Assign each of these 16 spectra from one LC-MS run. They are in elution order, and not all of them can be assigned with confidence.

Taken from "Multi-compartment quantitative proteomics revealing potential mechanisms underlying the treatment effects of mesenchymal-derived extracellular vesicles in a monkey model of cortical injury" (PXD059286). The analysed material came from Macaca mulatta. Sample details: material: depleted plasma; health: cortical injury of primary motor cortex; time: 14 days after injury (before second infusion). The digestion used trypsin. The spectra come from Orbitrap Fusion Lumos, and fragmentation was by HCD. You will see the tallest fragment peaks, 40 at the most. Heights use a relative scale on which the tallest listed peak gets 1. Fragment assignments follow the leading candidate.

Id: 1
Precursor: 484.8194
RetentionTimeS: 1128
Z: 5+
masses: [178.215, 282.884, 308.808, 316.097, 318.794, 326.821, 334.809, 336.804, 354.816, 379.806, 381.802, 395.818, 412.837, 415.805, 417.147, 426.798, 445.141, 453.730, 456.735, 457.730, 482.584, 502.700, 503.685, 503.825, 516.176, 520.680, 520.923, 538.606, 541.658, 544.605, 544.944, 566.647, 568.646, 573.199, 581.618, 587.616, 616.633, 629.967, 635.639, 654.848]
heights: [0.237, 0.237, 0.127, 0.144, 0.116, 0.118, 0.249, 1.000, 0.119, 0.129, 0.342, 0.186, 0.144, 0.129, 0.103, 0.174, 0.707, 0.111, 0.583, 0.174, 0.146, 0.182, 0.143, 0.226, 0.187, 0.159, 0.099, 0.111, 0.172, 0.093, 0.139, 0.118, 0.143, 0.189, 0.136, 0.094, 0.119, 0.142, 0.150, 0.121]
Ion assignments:
ion	m/z
b3	316.097
a4	417.147
b4	445.141
y13+++	482.584
b5	516.176
y14+++	520.923
y15+++	544.605
y15+++ isotope	544.944
b6	573.199
y16+++	587.616
y17+++	616.633
y18+++	635.639
y12++	654.848
Proposed peptide: M(+15.99)AD(-18.01)EAGSEADHEGTHSTKRGHAK
Estimated confidence: very low, 30%
Could also be: -

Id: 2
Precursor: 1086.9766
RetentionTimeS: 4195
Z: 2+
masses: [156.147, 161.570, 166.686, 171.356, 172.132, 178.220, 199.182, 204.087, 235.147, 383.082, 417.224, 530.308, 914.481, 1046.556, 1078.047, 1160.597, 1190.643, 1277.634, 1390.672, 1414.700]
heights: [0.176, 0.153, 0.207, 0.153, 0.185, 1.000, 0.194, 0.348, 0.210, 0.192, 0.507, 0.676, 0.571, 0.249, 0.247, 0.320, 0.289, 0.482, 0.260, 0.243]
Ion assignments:
ion	m/z
a2	235.147
y3	417.224
y4	530.308
y7-H2O	914.481
y9	1046.556
y10	1160.597
y12	1390.672
Proposed peptide: VYC(+57.02)DMNTENGGW(+15.99)TVIQNR
Estimated confidence: very low, 35%
Could also be: -

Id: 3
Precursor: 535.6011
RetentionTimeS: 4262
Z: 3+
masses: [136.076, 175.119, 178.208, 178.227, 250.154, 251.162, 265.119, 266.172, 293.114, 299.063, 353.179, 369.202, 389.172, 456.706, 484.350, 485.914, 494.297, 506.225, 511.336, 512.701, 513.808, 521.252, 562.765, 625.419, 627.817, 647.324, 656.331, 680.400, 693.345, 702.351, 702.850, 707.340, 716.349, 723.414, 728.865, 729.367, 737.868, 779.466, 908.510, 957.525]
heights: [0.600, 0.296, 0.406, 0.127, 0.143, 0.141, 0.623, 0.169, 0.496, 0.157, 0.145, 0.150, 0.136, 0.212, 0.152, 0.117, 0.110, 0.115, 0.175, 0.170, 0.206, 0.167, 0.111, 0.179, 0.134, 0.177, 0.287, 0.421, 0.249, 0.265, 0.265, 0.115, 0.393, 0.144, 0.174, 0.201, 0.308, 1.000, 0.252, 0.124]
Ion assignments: no assignments
Proposed peptide: not identified

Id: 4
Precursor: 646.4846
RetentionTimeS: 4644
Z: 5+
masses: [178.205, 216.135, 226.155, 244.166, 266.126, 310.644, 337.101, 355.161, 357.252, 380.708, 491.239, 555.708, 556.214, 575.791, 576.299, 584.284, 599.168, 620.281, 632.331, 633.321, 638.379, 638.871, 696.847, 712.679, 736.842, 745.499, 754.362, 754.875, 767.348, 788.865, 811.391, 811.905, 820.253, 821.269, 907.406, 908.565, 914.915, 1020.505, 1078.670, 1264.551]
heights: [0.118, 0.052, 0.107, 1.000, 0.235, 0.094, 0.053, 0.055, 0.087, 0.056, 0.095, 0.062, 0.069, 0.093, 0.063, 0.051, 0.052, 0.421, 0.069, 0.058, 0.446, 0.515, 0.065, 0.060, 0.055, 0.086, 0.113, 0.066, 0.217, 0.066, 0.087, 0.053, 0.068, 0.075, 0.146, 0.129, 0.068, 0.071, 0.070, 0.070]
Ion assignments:
ion	m/z
y2-H2O	226.155
y2	244.166
b2	266.126
b5++	337.101
b4	491.239
y9++	575.791
y10++	632.331
y11++	696.847
y12++	754.362
y13++	811.391
b6	820.253
Proposed peptide: HQPQEFPTYVEPTNDEIC(+57.02)EAFRKDPK, carrying an iron(III) ion in place of three protons (+52.911 Da) at an undetermined site
Estimated confidence: low, 40%
Could also be: -

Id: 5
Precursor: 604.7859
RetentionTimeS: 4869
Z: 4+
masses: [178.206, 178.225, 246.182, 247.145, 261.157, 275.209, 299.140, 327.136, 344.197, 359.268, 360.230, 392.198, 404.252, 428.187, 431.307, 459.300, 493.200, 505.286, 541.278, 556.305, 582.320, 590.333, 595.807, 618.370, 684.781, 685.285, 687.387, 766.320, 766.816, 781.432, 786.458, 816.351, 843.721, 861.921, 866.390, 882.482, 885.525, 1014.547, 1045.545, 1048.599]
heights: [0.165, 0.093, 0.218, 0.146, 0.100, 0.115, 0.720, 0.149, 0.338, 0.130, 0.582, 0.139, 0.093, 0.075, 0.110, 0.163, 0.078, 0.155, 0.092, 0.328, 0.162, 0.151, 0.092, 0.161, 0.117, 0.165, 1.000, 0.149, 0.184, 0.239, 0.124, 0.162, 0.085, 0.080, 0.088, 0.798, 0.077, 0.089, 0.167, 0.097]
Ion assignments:
ion	m/z
y2	275.209
y5++	344.197
y3	404.252
y13+++	541.278
y4	590.333
b12++	684.781
b12++ isotope	685.285
y5	687.387
b13++	766.320
b13++ isotope	766.816
y6	786.458
y7	885.525
y8	1048.599
Proposed peptide: KLGQSLDC(+57.02)NAEVYVVPWEKK with an iron(III) ion in place of three protons (+52.911 Da); the site is not settled
Estimated confidence: low, 40%
Could also be: -

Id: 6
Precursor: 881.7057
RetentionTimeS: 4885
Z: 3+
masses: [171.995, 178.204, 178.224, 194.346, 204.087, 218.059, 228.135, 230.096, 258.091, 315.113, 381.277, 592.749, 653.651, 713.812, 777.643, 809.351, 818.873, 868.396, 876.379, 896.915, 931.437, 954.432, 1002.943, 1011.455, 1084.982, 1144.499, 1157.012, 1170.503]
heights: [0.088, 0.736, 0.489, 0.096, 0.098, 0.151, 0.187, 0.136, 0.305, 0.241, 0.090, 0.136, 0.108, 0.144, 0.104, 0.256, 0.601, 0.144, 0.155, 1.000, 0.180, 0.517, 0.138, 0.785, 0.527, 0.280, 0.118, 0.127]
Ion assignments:
ion	m/z
b2	218.059
internal PC(+57.02)-CO	230.096
internal PC(+57.02)	258.091
b3	315.113
y9++	592.749
y11++	713.812
y20+++	809.351
y13++	818.873
y14++	868.396
y15++	896.915
y16++	954.432
y17-NH3++	1002.943
y17++	1011.455
y18++	1084.982
Proposed peptide: C(+57.02)GPC(+57.02)FNN(+0.98)GVPILEGTSC(+57.02)RC(+57.02)QC(+57.02)R
Estimated confidence: high, 90%
Could also be: -
Modified residues: carbamidomethylation on C1, carbamidomethylation on C4, deamidation on N7, carbamidomethylation on C17, carbamidomethylation on C19 and carbamidomethylation on C21
Mass error: +1.4 ppm
Share of listed intensity explained: 64%
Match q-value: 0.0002

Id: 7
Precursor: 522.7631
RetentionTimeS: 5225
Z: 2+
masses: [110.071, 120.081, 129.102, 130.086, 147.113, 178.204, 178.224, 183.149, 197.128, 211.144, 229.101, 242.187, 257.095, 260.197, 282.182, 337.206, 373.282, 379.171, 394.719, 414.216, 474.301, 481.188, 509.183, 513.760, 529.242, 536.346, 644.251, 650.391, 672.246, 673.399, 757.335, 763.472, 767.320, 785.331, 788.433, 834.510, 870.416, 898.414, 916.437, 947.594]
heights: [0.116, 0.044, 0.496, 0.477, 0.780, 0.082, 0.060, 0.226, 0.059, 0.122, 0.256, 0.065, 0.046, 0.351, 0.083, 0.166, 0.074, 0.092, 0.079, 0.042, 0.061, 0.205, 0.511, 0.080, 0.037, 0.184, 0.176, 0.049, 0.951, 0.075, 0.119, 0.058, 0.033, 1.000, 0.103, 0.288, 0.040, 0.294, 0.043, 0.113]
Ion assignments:
ion	m/z
imm(H)	110.071
y1-H2O	129.102
y1-NH3	130.086
y1	147.113
a2	229.101
y2-H2O	242.187
b2	257.095
y2	260.197
y5++	337.206
y3	373.282
y6++	394.719
internal HYI	414.216
a4	481.188
b4	509.183
precursor-H2O++	513.760
internal IDHY	529.242
y4	536.346
a5	644.251
b5	672.246
y5	673.399
a6	757.335
b6-H2O	767.320
b6	785.331
y6	788.433
a7	870.416
b7	898.414
Proposed peptide: C(+39.99)IDHYILK
Estimated confidence: moderate, 75%
Could also be: -

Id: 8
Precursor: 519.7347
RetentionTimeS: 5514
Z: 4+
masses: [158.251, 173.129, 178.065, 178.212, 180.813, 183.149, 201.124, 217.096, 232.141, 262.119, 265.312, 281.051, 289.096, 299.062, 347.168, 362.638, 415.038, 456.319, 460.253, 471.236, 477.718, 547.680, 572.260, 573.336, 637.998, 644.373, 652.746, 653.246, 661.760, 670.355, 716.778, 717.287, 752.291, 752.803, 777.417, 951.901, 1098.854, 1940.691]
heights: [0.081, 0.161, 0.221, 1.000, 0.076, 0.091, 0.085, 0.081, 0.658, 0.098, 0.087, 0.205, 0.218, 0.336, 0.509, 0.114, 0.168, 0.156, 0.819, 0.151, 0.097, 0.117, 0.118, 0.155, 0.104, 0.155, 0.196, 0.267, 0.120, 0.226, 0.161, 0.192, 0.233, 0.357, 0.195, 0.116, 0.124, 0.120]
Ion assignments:
ion	m/z
y2	232.141
b2	289.096
y3	347.168
y4	460.253
b9++	547.680
y5	573.336
y6	644.373
b11++	652.746
b11++ isotope	653.246
b12++	716.778
b12++ isotope	717.287
b13++	752.291
Proposed peptide: C(+57.02)QPSPDEARPLQALLDGR, carrying an iron(III) ion in place of three protons (+52.911 Da) at an undetermined site
Estimated confidence: low, 40%
Could also be: -

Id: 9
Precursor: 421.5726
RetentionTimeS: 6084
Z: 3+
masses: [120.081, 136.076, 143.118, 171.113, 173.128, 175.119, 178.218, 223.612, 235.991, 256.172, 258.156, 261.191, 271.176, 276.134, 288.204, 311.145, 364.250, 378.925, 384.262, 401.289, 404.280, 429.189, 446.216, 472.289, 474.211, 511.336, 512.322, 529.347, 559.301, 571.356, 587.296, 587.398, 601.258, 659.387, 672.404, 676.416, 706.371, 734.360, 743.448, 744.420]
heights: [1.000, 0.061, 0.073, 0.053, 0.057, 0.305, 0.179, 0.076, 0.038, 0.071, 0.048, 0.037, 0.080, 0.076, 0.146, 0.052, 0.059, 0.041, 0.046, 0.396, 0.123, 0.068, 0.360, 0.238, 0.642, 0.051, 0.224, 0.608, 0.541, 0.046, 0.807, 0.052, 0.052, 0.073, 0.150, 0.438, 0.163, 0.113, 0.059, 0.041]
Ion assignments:
ion	m/z
imm(F)	120.081
imm(Y)	136.076
y1	175.119
y2-NH3	271.176
internal FQ	276.134
y2	288.204
b3	311.145
y3-NH3	384.262
y3	401.289
a4	446.216
b4	474.211
y4-H2O	511.336
y4-NH3	512.322
y4	529.347
a5	559.301
b5	587.296
y5-NH3	659.387
y5	676.416
a6	706.371
b6	734.360
Proposed peptide: RD(-18.01)GYLFQLLR
Estimated confidence: high, 85%
Could also be: -
Modified residues: dehydration on D2
Mass error: +2.2 ppm
Share of listed intensity explained: 80%
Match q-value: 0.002

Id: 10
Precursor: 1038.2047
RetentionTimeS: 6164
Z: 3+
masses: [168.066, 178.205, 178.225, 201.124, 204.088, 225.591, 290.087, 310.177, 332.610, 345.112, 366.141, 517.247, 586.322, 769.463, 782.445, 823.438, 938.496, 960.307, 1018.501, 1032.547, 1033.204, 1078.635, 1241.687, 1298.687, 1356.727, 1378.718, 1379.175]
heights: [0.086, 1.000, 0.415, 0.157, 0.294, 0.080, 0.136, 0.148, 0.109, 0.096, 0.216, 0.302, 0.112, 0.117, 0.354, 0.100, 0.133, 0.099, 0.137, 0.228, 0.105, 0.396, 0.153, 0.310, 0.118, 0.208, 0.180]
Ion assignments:
ion	m/z
a2	201.124
y2	310.177
b4	517.247
y4	586.322
y6	782.445
precursor-NH3+++	1032.547
y9	1078.635
y10	1241.687
y22++	1298.687
y11	1356.727
y23++	1378.718
Proposed peptide: EVKC(+57.02)PFPLRPDNGFVN(+0.98)YPAKPVLYYK
Estimated confidence: moderate, 65%
Could also be: EVKC(+57.02)PFPLRPDN(+0.98)GFVNYPAKPVLYYK [very low, 20%]
The fragments leave the site open.
Protein match: Beta-2-glycoprotein 1 (EGK_08894, G7NJA8)
Position in protein: 202-227

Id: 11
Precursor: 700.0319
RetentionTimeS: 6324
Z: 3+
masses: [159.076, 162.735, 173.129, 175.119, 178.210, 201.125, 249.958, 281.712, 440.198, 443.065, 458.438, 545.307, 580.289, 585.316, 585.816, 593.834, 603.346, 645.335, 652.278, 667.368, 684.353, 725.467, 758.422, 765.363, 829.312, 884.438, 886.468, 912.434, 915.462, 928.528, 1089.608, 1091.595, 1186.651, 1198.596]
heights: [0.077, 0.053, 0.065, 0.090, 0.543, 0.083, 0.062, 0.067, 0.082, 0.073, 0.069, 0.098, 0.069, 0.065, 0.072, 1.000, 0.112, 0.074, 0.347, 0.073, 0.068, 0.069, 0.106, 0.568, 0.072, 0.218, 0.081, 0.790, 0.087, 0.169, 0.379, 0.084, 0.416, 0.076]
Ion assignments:
ion	m/z
b4-H2O	440.198
y9++	545.307
y10-NH3++	585.316
y10-NH3++ isotope	585.816
y10++	593.834
y5	603.346
b6	652.278
y11++	667.368
b7	765.363
a8	884.438
b8	912.434
y9	1089.608
y10	1186.651
Proposed peptide: M(+15.99)NPVPD(-18.01)LFPPNFKSQLQK
Estimated confidence: very low, 35%
Could also be: -

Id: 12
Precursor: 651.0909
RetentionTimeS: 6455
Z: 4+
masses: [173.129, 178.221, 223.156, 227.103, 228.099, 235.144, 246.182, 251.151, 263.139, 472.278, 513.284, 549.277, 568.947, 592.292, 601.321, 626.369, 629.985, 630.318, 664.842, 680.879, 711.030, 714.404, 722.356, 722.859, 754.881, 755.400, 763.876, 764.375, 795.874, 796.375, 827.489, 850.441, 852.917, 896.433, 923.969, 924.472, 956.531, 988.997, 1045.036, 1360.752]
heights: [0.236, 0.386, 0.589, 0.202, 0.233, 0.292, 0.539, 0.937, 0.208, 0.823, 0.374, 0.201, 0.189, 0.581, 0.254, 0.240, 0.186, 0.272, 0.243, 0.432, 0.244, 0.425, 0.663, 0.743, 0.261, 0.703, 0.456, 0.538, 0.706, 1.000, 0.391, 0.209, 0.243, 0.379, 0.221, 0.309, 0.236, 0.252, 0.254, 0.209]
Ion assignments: no assignments
Proposed peptide: unknown

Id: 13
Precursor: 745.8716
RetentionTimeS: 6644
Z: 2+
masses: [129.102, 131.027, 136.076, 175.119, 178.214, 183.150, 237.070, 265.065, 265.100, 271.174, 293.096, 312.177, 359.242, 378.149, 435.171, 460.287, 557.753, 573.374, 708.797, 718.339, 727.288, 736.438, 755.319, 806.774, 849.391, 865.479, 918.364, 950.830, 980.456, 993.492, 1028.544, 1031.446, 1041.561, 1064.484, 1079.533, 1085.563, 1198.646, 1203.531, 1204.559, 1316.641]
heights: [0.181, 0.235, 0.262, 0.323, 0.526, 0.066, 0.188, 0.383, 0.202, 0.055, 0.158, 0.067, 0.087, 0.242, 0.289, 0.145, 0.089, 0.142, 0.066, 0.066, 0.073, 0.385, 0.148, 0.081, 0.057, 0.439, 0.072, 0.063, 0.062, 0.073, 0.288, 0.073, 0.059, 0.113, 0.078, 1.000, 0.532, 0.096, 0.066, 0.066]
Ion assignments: no assignments
Proposed peptide: unassigned

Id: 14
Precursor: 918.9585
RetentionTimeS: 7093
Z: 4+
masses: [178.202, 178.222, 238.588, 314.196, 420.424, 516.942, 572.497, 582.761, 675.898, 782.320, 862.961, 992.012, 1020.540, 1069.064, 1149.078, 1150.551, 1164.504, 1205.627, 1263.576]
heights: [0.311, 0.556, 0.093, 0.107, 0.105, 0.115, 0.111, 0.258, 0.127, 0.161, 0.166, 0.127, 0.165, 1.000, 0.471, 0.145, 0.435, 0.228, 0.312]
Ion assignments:
ion	m/z
b12++	582.761
b8	782.320
y17++	1020.540
y18++	1069.064
y19++	1149.078
b12	1164.504
y20++	1205.627
b13	1263.576
Proposed peptide: AGGC(+57.02)LHADPDLGVLC(+57.02)PTGC(+57.02)QLQEALLQQERPIR
Estimated confidence: low, 60%
Could also be: -

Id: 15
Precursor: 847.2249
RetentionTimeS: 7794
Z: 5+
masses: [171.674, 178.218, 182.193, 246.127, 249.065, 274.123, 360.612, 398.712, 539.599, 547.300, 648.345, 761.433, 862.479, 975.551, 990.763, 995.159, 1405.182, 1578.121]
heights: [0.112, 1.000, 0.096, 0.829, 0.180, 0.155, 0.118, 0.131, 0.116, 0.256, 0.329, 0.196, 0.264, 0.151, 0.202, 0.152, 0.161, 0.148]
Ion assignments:
ion	m/z
a2	246.127
b2	274.123
y4	547.300
y5	648.345
y6	761.433
y7	862.479
y8	975.551
Proposed peptide: C(+57.02)LPDGTWRQGDVEC(+57.02)QRTEC(+57.02)IKPVVQEILTITPFQR at M+2
Estimated confidence: low, 55%
Could also be: -

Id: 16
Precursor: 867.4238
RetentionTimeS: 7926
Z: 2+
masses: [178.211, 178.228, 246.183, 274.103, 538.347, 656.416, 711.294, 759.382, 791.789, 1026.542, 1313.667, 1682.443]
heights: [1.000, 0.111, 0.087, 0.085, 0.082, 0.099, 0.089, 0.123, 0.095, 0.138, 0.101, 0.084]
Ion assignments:
ion	m/z
y2	246.183
b3	274.103
y13++	759.382
y8	1026.542
y11	1313.667
Proposed peptide: TDGFSSLKDYWSTVK
Estimated confidence: high, 90%
Could also be: -
Modified residues: none
Mass error: +1.3 ppm
Share of listed intensity explained: 25%
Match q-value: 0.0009
Protein match: Apolipoprotein C-III (EGK_06927, G7NC97)
Position in protein: 82-96